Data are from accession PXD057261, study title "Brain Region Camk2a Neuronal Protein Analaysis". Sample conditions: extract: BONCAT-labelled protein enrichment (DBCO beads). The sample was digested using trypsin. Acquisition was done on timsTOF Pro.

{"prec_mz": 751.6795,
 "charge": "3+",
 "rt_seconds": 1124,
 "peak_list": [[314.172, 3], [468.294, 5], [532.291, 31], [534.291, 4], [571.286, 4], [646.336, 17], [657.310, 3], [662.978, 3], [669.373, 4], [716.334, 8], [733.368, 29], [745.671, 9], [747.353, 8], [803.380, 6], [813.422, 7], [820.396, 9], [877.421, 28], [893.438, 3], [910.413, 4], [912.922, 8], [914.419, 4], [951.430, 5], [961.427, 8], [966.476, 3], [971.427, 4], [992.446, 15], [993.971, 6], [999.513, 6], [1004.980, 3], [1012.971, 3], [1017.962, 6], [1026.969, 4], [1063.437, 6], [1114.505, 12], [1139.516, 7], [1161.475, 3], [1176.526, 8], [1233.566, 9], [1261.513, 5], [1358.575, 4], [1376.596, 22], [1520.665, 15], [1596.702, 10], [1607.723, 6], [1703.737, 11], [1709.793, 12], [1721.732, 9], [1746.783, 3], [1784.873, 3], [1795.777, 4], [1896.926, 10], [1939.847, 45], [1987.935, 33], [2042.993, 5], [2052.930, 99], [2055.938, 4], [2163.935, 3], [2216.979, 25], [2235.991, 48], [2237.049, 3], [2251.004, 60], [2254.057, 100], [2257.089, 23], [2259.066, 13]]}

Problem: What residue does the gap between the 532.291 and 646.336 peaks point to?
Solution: Measured gap 114.045 versus residue mass 114.043: a match to asparagine (N).

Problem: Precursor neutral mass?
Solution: Using (m/z − 1.00728) × 3, the mass is 2252.017 Da.

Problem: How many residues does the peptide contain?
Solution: The peptide is 20 residues long.

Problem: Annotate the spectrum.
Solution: b3 314.172; y4-CH4SO 468.294; y4 532.291; y5 646.336; b6 657.310; y6-CH4SO 669.373; y6-NH3 716.334; y6 733.368; prec-H2O+++ 745.671; y7-NH3 803.380; y8-CH4SO 813.422; y7 820.396; y8 877.421; y16++ 912.922; y17-H2O++ 961.427; y9 992.446; y18-H2O++ 1017.962; y18++ 1026.969; b10 1114.505; y10 1139.516; b12-H2O 1358.575; b12 1376.596; b14 1520.665; y14 1596.702; y15 1709.793; b16 1721.732; y17 1939.847; y18 2052.930

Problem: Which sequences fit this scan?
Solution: AELDDLRGEDFN(deam)GSSNPLM(ox)R (confidence 0.90); else AELDDLRGEDFN(deam)GSSNP(ox)LMR (confidence 0.10)
The fragments leave the site open.